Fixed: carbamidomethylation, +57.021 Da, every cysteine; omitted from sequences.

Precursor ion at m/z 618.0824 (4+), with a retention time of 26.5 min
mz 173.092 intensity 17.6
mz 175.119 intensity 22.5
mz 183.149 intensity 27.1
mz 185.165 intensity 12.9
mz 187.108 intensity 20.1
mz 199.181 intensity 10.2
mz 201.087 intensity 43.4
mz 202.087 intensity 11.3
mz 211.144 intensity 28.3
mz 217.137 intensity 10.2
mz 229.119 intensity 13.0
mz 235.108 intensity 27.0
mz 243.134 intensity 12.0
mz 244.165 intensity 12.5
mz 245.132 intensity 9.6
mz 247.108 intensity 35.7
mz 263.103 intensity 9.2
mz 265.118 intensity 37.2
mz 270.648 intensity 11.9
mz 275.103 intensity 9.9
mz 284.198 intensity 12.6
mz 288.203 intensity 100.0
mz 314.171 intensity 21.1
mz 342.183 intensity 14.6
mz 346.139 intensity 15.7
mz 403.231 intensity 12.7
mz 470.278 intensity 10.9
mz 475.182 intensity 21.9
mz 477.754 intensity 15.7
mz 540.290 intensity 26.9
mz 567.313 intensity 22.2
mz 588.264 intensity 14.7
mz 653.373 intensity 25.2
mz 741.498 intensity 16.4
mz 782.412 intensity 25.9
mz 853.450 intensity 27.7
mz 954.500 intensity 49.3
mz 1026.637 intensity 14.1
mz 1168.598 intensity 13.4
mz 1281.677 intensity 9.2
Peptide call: EYAELLKPLMLDVTAELHDLR (near certain)
Monoisotopic mass: 2468.2985 Da
Mass error: +0.8 ppm
Explained intensity: 79%
Cleavages seen: 10 of 20
Fragment matches:
mz 173.092 intensity 17.6 <internal TA>
mz 175.119 intensity 22.5 <y1>
mz 183.149 intensity 27.1 <internal PL-CO>
mz 185.165 intensity 12.9 <n/a>
mz 187.108 intensity 20.1 <n/a>
mz 199.181 intensity 10.2 <n/a>
mz 201.087 intensity 43.4 <internal AE>
mz 202.087 intensity 11.3 <n/a>
mz 211.144 intensity 28.3 <internal PL>
mz 217.137 intensity 10.2 <internal LM-CO>
mz 229.119 intensity 13.0 <internal LD>
mz 235.108 intensity 27.0 <internal YA>
mz 243.134 intensity 12.0 <internal EL>
mz 244.165 intensity 12.5 <n/a>
mz 245.132 intensity 9.6 <internal LM>
mz 247.108 intensity 35.7 <n/a>
mz 263.103 intensity 9.2 <n/a>
mz 265.118 intensity 37.2 <a2>
mz 270.648 intensity 11.9 <y4^2>
mz 275.103 intensity 9.9 <b2-H2O>
mz 284.198 intensity 12.6 <n/a>
mz 288.203 intensity 100.0 <y2>
mz 314.171 intensity 21.1 <internal AEL>
mz 342.183 intensity 14.6 <internal PLM>
mz 346.139 intensity 15.7 <b3-H2O>
mz 403.231 intensity 12.7 <y3>
mz 470.278 intensity 10.9 <internal KPLM>
mz 475.182 intensity 21.9 <b4-H2O>
mz 477.754 intensity 15.7 <y8^2>
mz 540.290 intensity 26.9 <y4>
mz 567.313 intensity 22.2 <n/a>
mz 588.264 intensity 14.7 <b5-H2O>
mz 653.373 intensity 25.2 <y5>
mz 741.498 intensity 16.4 <n/a>
mz 782.412 intensity 25.9 <y6>
mz 853.450 intensity 27.7 <y7>
mz 954.500 intensity 49.3 <y8>
mz 1026.637 intensity 14.1 <n/a>
mz 1168.598 intensity 13.4 <y10>
mz 1281.677 intensity 9.2 <y11>

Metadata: The sample was digested using trypsin. The instrument in this experiment was Q Exactive; ions were fragmented by HCD.